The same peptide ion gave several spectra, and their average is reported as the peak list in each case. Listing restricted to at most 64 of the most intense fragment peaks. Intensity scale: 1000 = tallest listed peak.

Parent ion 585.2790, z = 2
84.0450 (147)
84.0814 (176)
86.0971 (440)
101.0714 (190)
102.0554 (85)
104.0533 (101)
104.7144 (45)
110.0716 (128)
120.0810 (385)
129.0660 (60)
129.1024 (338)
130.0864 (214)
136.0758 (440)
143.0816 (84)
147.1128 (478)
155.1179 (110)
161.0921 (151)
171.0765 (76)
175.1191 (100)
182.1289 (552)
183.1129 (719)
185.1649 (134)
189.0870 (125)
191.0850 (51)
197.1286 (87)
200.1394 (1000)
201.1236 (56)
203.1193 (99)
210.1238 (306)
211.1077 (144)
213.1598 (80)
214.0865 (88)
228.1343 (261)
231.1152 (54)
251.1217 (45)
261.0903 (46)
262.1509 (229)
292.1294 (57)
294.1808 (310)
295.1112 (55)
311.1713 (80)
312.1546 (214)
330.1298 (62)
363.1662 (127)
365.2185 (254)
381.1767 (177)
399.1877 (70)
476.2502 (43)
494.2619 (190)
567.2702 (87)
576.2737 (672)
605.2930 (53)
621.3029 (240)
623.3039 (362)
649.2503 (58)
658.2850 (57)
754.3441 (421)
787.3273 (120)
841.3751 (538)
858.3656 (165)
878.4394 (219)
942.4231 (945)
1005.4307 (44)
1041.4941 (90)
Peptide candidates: {"QVTSMEEAFK": "99%"}
Modified residues: none; Molecular formula: C50H80N12O18S; Explained intensity: 72%; Bond coverage: 9 of 9; Protein match: Putative carbamoyltransferase YgeW (ygeW, Q46803); Location: 253-262; Taxon: Escherichia coli
Ions assigned:
84.0450	E-H2O immonium
84.0814	K-NH3 immonium
101.0714	a1
102.0554	E immonium
104.0533	M immonium
120.0810	F immonium
129.1024	y1-H2O
130.0864	y1-NH3
147.1128	y1
161.0921	int. TS-CO
171.0765	int. TS-H2O
183.1129	int. VT-H2O
189.0870	int. TS
200.1394	a2
201.1236	int. VT
210.1238	b2-H2O
211.1077	b2-NH3
228.1343	b2
261.0903	int. ME
294.1808	y2
311.1713	b3-H2O
312.1546	y5++
330.1298	int. EEA
365.2185	y3
399.1877	b4-NH3
476.2502	y4-H2O
494.2619	y4
576.2737	parent-H2O++
605.2930	y5-H2O
623.3039	y5
658.2850	b6-H2O
754.3441	y6
787.3273	b7-H2O
841.3751	y7
858.3656	b8-H2O
942.4231	y8
1005.4307	b9-H2O
1041.4941	y9

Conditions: The sample analysed here came from Escherichia coli. Note that fragmentation was by HCD.